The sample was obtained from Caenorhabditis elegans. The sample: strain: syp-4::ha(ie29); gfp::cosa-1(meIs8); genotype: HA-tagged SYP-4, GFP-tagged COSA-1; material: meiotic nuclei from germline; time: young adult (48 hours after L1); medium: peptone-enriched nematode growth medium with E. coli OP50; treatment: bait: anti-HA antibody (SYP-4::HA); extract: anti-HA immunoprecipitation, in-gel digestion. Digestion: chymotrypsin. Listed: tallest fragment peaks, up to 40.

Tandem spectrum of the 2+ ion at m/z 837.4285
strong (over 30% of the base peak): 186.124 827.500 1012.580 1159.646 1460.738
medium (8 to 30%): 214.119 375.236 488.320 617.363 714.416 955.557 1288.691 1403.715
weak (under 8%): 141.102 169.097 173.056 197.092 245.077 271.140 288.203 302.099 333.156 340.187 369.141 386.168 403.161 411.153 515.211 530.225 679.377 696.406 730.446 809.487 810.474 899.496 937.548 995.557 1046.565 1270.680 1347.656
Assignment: NVGDEFGQPIEISRL (prob. 99%)
Modifications: none
Error: +0.2 ppm
Matched intensity: 90%
Backbone bonds with an ion: 12 of 14
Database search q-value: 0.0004
From protein: Putative aminopeptidase W07G4.4 (lap-2, Q27245)
Location: 417-431
Peptide ends: one end was not made by the enzyme
Order not shown by the fragments: N1-V2, R14-L15
Labelled peaks: 173.056 -> internal-GD, 186.124 -> a2, 197.092 -> b2-NH3, 214.119 -> b2, 245.077 -> internal-DE, 271.140 -> b3, 288.203 -> y2, 302.099 -> internal-GDE, 333.156 -> internal-FGQ, 340.187 -> internal-PIE, 369.141 -> b4-NH3, 375.236 -> y3, 386.168 -> b4, 488.320 -> y4, 515.211 -> b5, 617.363 -> y5, 696.406 -> internal-PIEISR, 730.446 -> y6, 809.487 -> y7-H2O, 810.474 -> y7-NH3, 827.500 -> y7, 937.548 -> y8-H2O, 955.557 -> y8, 995.557 -> y9-NH3, 1012.580 -> y9, 1159.646 -> y10, 1270.680 -> y11-H2O, 1288.691 -> y11, 1403.715 -> y12, 1460.738 -> y13